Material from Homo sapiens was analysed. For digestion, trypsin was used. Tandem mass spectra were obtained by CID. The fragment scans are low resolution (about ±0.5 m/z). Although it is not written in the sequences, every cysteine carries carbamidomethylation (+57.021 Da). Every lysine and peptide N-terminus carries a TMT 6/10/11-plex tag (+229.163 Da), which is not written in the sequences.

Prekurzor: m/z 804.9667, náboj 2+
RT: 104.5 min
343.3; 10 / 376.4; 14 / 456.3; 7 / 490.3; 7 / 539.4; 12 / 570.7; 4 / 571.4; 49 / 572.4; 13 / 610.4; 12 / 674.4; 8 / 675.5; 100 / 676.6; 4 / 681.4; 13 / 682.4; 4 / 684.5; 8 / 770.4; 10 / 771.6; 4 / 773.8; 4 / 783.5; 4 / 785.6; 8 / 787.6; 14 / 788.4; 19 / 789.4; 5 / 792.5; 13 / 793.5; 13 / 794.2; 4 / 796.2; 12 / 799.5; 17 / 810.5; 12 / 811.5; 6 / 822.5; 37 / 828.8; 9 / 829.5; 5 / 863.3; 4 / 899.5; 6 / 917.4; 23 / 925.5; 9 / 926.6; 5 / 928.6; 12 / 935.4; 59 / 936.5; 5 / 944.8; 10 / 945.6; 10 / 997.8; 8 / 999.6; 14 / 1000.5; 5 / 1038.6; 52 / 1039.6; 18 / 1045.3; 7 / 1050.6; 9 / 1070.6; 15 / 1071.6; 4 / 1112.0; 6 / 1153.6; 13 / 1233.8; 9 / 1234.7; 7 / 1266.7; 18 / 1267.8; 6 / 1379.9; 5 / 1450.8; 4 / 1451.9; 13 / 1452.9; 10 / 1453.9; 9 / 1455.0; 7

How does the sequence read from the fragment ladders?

With a charge of 2+, the precursor at m/z 804.9667 amounts to 1607.919 Da as a neutral molecule.

Take water plus a proton (19.018) as the start and read the y series from the C-terminus:
y1 376.4: +357.4 = K(+229.16)
y2 539.4: +163.0 = Y
y3 610.4: +71.0 = A
y4 681.4: +71.0 = A
y5 810.5: +129.1 = E
y6 925.5: +115.0 = D
y7 1038.6: +113.1 = L/I
y8 1153.6: +115.0 = D
y9 1266.7: +113.1 = L/I
Interval from the last y ion to the full peptide (MH+): 342.2 = L/I with the terminal +229.16

Series: b; read from: N-terminus; start: a proton (1.007):
b1 343.3: +342.3 = L/I with the terminal +229.16
b2 456.3: +113.0 = L/I
b3 571.4: +115.1 = D
b4 684.5: +113.1 = L/I
b5 799.5: +115.0 = D
b6 928.6: +129.1 = E
b7 999.6: +71.0 = A
b8 1070.6: +71.0 = A
b9 1233.8: +163.2 = Y
Delta (MH+ - H2O - last b): 357.1 = K(+229.16)

We match the spectrum to LLDLDEAAYK, calculated mass 1607.918 Da. Note that the steps do not separate L from I.

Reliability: high
Fragment ions:
376.4 → y1 +K
539.4 → y2 +Y
610.4 → y3 +A
681.4 → y4 +A
810.5 → y5 +E
925.5 → y6 +D
1038.6 → y7 +L
1153.6 → y8 +D
1266.7 → y9 +L
343.3 → b1 +L
456.3 → b2 +L
571.4 → b3 +D
684.5 → b4 +L
799.5 → b5 +D
928.6 → b6 +E
999.6 → b7 +A
1070.6 → b8 +A
1233.8 → b9 +Y
792.5 → y5-H2O
793.5 → y5-NH3
796.2 → parent-H2O++
572.4 → b3 iso1
682.4 → y4 iso1
811.5 → y5 iso1
926.6 → y6 iso1
1000.5 → b7 iso1
1039.6 → y7 iso1
1071.6 → b8 iso1
1234.7 → b9 iso1
1267.8 → y9 iso1